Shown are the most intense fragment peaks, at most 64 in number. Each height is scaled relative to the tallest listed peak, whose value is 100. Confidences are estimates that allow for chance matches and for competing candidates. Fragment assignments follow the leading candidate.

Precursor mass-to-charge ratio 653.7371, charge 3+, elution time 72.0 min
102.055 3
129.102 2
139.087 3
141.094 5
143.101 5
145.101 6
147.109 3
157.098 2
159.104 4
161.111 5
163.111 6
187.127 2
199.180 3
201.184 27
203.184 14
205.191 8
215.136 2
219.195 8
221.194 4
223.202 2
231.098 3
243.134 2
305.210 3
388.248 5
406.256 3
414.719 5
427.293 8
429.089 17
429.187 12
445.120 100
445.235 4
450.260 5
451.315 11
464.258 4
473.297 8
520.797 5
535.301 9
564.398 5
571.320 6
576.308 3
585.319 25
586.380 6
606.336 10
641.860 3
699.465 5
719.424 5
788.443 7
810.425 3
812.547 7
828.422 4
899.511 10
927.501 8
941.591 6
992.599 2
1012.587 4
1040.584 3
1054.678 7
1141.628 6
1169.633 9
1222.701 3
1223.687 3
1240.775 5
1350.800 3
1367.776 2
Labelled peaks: [(102.055, "immonium E"), (305.210, "intact tag"), (406.256, "b1"), (451.315, "y1"), (535.301, "b2"), (564.398, "y2"), (606.336, "b3"), (719.424, "b4"), (788.443, "b5-H2O"), (941.591, "y5"), (1054.678, "y6"), (1141.628, "a8"), (1169.633, "b8"), (1240.775, "y8")]
ID: (+304.21)-TEALSVIELLLK(+304.21) + a sodium ion in place of a proton (+21.982 Da) (site open)
Posterior probability: 90%
From protein: Ecm29 proteasome adaptor and scaffold (Ecpas, A0A8I6A123)

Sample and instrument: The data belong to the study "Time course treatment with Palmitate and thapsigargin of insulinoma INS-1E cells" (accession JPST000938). Source organism: Rattus rattus. Sample conditions: material: INS-1E insulinoma cells; strain: INS-1E. Protease for the digest: trypsin. Fragmentation: HCD; instrument: LTQ Orbitrap Velos.